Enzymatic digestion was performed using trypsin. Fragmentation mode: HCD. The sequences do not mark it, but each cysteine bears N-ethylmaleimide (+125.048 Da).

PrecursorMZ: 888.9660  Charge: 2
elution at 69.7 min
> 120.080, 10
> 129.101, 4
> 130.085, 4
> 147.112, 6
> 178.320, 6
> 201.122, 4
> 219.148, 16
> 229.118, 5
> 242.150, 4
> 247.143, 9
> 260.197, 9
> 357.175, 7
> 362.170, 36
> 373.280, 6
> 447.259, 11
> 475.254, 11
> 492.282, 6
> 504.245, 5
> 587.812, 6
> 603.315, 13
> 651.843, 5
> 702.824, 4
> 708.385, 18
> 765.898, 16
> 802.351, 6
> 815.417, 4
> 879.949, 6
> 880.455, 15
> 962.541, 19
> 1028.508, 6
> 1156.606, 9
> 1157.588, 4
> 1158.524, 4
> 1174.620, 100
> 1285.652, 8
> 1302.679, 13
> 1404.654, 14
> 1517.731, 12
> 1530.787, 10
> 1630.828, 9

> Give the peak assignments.
147.11 [y1] | 260.20 [y2] | 373.28 [y3] | 962.54 [y8] | 1174.62 [y10] | 587.81 [y10^2] | 1302.68 [y11] | 651.84 [y11^2] | 708.39 [y12^2] | 1530.79 [y13] | 765.90 [y13^2] | 247.14 [b2] | 362.17 [b3] | 475.25 [b4] | 603.32 [b5] | 1404.65 [b12] | 702.82 [b12^2] | 1517.73 [b13] | 1630.83 [b14] | 129.10 [y1-H2O] | 130.09 [y1-NH3] | 1156.61 [y10-H2O] | 1157.59 [y10-NH3] | 1285.65 [y11-NH3] | 219.15 [a2] | 447.26 [a4] | 880.46 [p-NH3^2] | 201.12 [internal DL-CO] | 229.12 [internal DL] | 242.15 [internal LQ] | 357.18 [internal DLQ] | 120.08 [Imm-F]

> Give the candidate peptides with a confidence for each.
  FVDLQPDGNRFDILK (confidence 0.99)

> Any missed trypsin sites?
The missed-cleavage count is 1, with no cut after R10.

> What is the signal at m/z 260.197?
The ion observed at m/z 260.197 is y2. It represents the last 2 residues (LK), charge 1+.

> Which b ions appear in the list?
b2, b3, b4, b5, b12, b13 and b14.